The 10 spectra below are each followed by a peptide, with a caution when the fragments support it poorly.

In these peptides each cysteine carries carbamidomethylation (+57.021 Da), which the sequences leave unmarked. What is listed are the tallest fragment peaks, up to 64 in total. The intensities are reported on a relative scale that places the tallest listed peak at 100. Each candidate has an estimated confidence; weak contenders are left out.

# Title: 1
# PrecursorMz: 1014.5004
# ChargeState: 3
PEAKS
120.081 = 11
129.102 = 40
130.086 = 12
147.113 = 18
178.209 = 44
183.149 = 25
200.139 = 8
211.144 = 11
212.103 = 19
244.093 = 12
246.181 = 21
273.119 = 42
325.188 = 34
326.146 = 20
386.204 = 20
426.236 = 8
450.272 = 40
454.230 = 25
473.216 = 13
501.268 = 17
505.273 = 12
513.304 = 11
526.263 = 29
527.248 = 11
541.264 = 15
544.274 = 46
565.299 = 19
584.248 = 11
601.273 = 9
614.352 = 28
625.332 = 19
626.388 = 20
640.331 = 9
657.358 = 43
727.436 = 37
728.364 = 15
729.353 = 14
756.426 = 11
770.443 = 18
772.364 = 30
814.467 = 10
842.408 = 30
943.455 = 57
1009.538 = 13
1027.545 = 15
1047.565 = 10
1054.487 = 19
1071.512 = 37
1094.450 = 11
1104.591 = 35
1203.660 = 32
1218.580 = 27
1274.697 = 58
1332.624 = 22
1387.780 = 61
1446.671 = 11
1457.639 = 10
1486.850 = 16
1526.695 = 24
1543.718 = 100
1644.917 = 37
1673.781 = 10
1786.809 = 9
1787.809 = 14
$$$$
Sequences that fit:
* (ac)-TGDKVIISTSPINEPNNFQTNYDGFVK selected as M+1 - 75%
* (ac)-TGDKVIISTSPIN(deam)EPNNFQTNYDGFVK - 20%
Explained peaks (first sequence): 120.08 [F immonium]; 129.10 [y1-H2O+]; 130.09 [y1-NH3+]; 147.11 [y1+]; 246.18 [y2+]; 325.19 [internal PIN]; 326.15 [internal PNN]; 450.27 [y4+]; 454.23 [internal PINE]; 473.22 [internal PNNF]; 565.30 [y5+]; 601.27 [internal PNNFQ]; 728.36 [y6+]; 772.36 [y13++]; 842.41 [y7+]; 943.46 [y8+]; 1054.49 [y9-NH3+]; 1071.51 [y9+]; 1218.58 [y10+]; 1332.62 [y11+]; 1446.67 [y12+]; 1526.70 [y13-NH3+]; 1543.72 [y13+]; 1786.81 [y15+]; 1787.81 [y15+ iso1]

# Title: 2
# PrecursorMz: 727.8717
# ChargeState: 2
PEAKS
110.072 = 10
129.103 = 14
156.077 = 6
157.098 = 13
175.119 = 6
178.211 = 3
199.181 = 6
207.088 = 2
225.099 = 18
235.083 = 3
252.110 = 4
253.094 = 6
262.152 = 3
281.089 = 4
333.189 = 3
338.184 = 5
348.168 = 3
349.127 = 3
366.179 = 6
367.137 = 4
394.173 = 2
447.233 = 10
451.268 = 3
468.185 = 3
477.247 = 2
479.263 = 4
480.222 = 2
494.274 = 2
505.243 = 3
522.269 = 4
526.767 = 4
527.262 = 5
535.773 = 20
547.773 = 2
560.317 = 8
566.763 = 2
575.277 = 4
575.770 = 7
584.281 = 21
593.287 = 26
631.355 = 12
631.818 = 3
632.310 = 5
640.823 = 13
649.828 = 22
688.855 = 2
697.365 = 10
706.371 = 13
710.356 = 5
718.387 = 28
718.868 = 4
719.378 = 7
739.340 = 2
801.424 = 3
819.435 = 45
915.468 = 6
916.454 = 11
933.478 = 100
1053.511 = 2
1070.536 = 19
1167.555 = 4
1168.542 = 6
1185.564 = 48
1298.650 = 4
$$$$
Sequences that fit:
* (ac)-IIN(deam)HNTSAINASR selected as M+1 - 99%
Explained peaks: 110.07 [H immonium]; 175.12 [y1+]; 225.10 [internal N(deam)H-CO]; 252.11 [internal HN]; 253.09 [internal N(deam)H]; 262.15 [y2+]; 333.19 [y3+]; 366.18 [internal IN(deam)H]; 367.14 [internal N(deam)HN]; 447.23 [y4+]; 468.19 [internal N(deam)HNT]; 480.22 [internal IN(deam)HN]; 526.77 [y10-H2O++]; 527.26 [y10-NH3++]; 535.77 [y10++]; 560.32 [y5+]; 584.28 [y11-H2O++]; 593.29 [y11++]; 631.36 [y6+]; 640.82 [y12-H2O++]; 649.83 [y12++]; 718.39 [y7+]; 718.87 [precursor-NH3++]; 719.38 [precursor-NH3++ iso1]; 801.42 [y8-H2O+]; 819.44 [y8+]; 915.47 [y9-H2O+]; 916.45 [y9-NH3+]; 933.48 [y9+]; 1053.51 [y10-NH3+]; 1070.54 [y10+]; 1167.56 [y11-H2O+]; 1168.54 [y11-NH3+]; 1185.56 [y11+]; 1298.65 [y12+]

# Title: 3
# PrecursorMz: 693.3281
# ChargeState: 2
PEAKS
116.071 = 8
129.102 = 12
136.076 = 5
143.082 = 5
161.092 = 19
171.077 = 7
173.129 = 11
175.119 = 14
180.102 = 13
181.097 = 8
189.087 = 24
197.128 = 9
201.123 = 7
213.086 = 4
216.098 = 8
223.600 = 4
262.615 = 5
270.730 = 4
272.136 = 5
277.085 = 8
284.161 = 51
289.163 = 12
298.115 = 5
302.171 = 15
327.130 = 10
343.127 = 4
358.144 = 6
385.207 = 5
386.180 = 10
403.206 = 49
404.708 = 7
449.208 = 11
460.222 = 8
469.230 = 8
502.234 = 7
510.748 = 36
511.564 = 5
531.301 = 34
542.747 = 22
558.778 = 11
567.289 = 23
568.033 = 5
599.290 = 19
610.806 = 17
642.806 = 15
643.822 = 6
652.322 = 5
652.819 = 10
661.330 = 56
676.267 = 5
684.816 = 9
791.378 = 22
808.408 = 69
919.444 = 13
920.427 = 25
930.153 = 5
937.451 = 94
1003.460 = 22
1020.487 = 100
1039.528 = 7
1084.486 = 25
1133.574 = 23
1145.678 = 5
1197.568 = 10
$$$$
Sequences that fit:
* TSLM(ox)ENYKNNR - 99%
Explained peaks: 136.08 [Y immonium]; 161.09 [a2+]; 171.08 [b2-H2O+]; 173.13 [internal SL-CO]; 175.12 [y1+]; 189.09 [b2+]; 201.12 [internal SL]; 272.14 [y2-NH3+]; 277.09 [internal M(ox)E]; 284.16 [b3-H2O+]; 289.16 [y2+]; 302.17 [b3+]; 385.21 [b4-CH4SO+]; 386.18 [y3-NH3+]; 403.21 [y3+]; 404.71 [y6++]; 449.21 [b4+]; 460.22 [y7-H2O++]; 469.23 [y7++]; 510.75 [y8-CH4SO++]; 531.30 [y4+]; 542.75 [y8++]; 567.29 [y9-CH4SO++]; 599.29 [y9++]; 610.81 [y10-CH4SO++]; 642.81 [y10++]; 661.33 [precursor-CH4SO++]; 684.82 [precursor-NH3++]; 791.38 [y6-NH3+]; 808.41 [y6+]; 919.44 [y7-H2O+]; 920.43 [y7-NH3+]; 937.45 [y7+]; 1020.49 [y8-CH4SO+]; 1084.49 [y8+]; 1133.57 [y9-CH4SO+]; 1197.57 [y9+]

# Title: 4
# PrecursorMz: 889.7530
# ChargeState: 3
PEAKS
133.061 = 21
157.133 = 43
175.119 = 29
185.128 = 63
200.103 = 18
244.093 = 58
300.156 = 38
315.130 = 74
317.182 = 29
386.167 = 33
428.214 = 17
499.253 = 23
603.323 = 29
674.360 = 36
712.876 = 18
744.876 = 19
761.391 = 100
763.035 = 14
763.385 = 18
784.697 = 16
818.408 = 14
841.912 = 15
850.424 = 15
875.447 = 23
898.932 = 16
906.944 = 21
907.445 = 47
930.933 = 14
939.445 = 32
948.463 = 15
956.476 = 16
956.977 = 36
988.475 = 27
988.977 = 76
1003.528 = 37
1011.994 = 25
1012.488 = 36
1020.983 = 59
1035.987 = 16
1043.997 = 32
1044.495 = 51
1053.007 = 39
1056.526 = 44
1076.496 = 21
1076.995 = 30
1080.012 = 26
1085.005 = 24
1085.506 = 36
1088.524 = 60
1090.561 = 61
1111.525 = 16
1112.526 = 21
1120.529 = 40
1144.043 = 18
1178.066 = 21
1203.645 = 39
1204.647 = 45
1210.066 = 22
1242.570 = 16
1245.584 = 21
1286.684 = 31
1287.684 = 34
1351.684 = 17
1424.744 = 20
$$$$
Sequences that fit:
* IADQAQYN(deam)QM(ox)HM(ox)LSNKSASQNVR - 65%
* IADQAQYNQ(deam)M(ox)HM(ox)LSNKSASQNVR - 20%
* something else - 15%
Explained peaks (first sequence): 157.13 [a2+]; 175.12 [y1+]; 185.13 [b2+]; 200.10 [internal QA]; 244.09 [internal DQ]; 300.16 [b3+]; 315.13 [internal ADQ]; 386.17 [internal ADQA]; 428.21 [b4+]; 499.25 [b5+]; 603.32 [y5+]; 674.36 [y6+]; 761.39 [y7+]; 907.45 [y16-CH4SO++]; 939.45 [y16++]; 1003.53 [y9+]; 1053.01 [y18-CH4SO++]; 1085.01 [y18++]; 1085.51 [y18++ iso1]; 1090.56 [y10+]; 1203.65 [y11+]; 1204.65 [y11+ iso1]; 1286.68 [y12-CH4SO+]; 1287.68 [y12-CH4SO+ iso1]

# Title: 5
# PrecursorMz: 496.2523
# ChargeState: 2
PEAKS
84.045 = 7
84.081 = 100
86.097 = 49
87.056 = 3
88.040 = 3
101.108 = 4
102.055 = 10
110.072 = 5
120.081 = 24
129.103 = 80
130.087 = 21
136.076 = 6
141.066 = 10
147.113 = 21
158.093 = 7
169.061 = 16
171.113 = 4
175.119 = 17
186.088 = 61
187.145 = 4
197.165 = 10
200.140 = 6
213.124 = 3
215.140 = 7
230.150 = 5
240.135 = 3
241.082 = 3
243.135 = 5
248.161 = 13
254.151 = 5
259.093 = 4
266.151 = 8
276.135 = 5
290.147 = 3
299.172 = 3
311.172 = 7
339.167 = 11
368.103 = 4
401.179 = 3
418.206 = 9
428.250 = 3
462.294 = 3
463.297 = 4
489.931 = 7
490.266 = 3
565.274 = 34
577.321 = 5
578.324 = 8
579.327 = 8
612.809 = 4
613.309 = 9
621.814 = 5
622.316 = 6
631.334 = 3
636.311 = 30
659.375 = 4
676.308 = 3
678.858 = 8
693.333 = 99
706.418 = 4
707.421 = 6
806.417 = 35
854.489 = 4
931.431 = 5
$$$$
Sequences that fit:
* ANLGAFQN(deam)R - 98%
Explained peaks: 84.05 [Q-NH3 immonium]; 86.10 [L/I immonium]; 87.06 [N immonium]; 120.08 [F immonium]; 158.09 [a2+]; 169.06 [b2-NH3+]; 171.11 [internal LG]; 175.12 [y1+]; 186.09 [b2+]; 276.14 [internal FQ]; 290.15 [y2+]; 299.17 [b3+]; 339.17 [b4-NH3+]; 401.18 [y3-NH3+]; 418.21 [y3+]; 565.27 [y4+]; 636.31 [y5+]; 676.31 [y6-NH3+]; 693.33 [y6+]; 806.42 [y7+]

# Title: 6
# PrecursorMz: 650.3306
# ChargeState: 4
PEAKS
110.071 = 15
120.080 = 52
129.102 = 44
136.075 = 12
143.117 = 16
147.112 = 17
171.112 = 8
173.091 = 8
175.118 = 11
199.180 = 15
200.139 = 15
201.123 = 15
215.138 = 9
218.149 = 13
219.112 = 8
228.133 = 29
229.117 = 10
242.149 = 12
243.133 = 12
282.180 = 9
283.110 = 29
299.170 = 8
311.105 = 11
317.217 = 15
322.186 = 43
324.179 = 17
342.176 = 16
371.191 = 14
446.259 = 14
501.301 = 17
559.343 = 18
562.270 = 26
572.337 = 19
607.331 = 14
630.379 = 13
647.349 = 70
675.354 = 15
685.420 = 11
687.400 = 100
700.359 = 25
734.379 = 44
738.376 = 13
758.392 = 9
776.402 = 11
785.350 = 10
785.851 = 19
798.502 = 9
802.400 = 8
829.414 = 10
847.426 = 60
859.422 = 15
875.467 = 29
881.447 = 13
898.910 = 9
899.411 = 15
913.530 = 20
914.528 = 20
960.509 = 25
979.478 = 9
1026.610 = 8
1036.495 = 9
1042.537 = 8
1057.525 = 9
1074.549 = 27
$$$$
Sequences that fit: no confident match

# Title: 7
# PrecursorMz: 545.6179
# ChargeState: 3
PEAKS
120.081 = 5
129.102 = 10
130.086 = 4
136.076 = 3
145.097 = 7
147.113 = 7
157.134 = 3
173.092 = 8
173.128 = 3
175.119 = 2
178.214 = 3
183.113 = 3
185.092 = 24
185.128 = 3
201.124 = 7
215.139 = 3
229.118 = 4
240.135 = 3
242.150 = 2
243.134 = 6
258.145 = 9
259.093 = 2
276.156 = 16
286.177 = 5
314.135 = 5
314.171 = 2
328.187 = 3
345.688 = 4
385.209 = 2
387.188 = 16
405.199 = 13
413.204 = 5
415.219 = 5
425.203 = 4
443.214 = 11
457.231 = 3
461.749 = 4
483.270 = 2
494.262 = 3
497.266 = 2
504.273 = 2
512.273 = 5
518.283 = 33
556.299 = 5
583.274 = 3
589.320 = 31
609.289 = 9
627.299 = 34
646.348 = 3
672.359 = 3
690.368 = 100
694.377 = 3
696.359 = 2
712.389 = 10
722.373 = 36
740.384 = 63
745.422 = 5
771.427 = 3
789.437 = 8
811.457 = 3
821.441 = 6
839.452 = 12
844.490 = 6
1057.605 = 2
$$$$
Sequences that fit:
* (ac)-TM(ox)EVVDLVTAIEEK - 90%
Explained peaks: 129.10 [y1-H2O+]; 130.09 [y1-NH3+]; 145.10 [internal TA-CO]; 147.11 [y1+]; 157.13 [internal AI-CO]; 173.09 [internal TA]; 173.13 [internal VT-CO]; 183.11 [internal VT-H2O]; 185.13 [internal AI]; 201.12 [internal VT]; 215.14 [internal IE-CO]; 229.12 [internal EV]; 243.13 [internal IE]; 258.15 [y2-H2O+]; 259.09 [internal EE]; 276.16 [y2+]; 286.18 [internal TAI]; 314.17 [internal VVD]; 328.19 [internal EVV]; 345.69 [y6++]; 387.19 [y3-H2O+]; 405.20 [y3+]; 415.22 [internal TAIE]; 443.21 [internal EVVD]; 518.28 [y4+]; 589.32 [y5+]; 672.36 [y6-H2O+]; 690.37 [y6+]; 771.43 [y7-H2O+]; 789.44 [y7+]

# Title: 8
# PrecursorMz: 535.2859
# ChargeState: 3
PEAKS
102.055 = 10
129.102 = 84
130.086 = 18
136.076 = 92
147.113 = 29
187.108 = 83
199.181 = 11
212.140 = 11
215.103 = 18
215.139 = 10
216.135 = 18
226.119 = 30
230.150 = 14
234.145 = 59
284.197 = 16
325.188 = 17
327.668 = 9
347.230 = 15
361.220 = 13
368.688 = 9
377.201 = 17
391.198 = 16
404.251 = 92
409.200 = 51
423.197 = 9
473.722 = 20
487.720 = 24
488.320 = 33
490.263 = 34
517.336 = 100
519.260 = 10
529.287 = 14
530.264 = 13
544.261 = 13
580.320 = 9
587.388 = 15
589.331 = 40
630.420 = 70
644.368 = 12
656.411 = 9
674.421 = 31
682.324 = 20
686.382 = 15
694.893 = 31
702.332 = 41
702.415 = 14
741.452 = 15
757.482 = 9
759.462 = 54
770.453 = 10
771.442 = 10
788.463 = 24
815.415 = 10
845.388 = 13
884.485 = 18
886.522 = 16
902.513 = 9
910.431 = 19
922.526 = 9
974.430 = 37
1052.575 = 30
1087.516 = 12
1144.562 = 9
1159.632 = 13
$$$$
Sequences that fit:
* M(ox)KKDYYEILGLSK - 99%
Explained peaks: 102.06 [E immonium]; 129.10 [y1-H2O+]; 130.09 [y1-NH3+]; 136.08 [Y immonium]; 147.11 [y1+]; 212.14 [b2-CH4SO+]; 216.14 [y2-H2O+]; 234.15 [y2+]; 284.20 [internal ILG]; 347.23 [y3+]; 404.25 [y4+]; 423.20 [b6++]; 487.72 [b7++]; 517.34 [y5+]; 519.26 [b4+]; 529.29 [precursor-H2O+++]; 544.26 [b8++]; 630.42 [y6+]; 682.32 [b5+]; 741.45 [y7-H2O+]; 759.46 [y7+]; 845.39 [b6+]; 910.43 [b7-CH4SO+]; 922.53 [y8+]; 974.43 [b7+]; 1087.52 [b8+]

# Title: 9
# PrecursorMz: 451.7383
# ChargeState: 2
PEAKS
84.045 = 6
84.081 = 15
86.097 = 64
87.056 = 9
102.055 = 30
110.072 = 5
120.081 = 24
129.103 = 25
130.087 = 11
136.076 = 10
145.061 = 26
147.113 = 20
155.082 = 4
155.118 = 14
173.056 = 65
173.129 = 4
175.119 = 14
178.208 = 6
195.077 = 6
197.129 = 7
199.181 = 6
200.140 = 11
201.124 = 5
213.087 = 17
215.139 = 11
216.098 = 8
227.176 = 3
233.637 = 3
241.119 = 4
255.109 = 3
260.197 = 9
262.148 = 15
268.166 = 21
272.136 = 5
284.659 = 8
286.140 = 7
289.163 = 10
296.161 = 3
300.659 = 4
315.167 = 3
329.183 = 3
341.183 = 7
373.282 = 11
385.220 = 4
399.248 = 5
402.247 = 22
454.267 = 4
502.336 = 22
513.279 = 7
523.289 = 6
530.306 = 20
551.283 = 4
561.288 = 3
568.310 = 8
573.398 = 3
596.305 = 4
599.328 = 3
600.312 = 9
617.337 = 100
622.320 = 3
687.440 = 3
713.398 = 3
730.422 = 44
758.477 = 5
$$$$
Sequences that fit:
* (ac)-EISQLNR selected as M+1 - 90%
Explained peaks: 84.05 [E-H2O immonium]; 86.10 [L/I immonium]; 87.06 [N immonium]; 102.06 [E immonium]; 175.12 [y1+]; 272.14 [y2-NH3+]; 289.16 [y2+]; 300.66 [y5-NH3++]; 329.18 [internal ISQ]; 385.22 [y3-NH3+]; 402.25 [y3+]; 513.28 [y4-NH3+]; 530.31 [y4+]; 599.33 [y5-H2O+]; 600.31 [y5-NH3+]; 617.34 [y5+]; 713.40 [y6-NH3+]; 730.42 [y6+]

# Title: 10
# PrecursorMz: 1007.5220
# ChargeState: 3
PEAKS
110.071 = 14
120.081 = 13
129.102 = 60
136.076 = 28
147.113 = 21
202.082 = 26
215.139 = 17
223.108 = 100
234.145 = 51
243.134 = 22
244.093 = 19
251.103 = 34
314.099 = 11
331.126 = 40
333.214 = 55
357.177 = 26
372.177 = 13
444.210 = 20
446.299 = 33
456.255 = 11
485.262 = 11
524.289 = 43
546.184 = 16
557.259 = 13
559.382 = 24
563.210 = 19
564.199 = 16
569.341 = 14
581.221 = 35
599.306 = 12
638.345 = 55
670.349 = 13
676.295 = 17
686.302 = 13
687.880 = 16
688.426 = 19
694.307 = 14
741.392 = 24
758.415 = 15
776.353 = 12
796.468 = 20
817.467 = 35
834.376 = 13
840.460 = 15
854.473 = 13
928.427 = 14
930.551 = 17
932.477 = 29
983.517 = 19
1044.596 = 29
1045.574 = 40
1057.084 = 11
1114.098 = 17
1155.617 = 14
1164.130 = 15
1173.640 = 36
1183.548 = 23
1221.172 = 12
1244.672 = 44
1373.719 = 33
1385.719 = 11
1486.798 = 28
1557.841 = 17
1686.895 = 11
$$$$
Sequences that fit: not identified

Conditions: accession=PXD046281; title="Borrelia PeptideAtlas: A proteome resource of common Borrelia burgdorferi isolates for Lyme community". Species: Borreliella burgdorferi. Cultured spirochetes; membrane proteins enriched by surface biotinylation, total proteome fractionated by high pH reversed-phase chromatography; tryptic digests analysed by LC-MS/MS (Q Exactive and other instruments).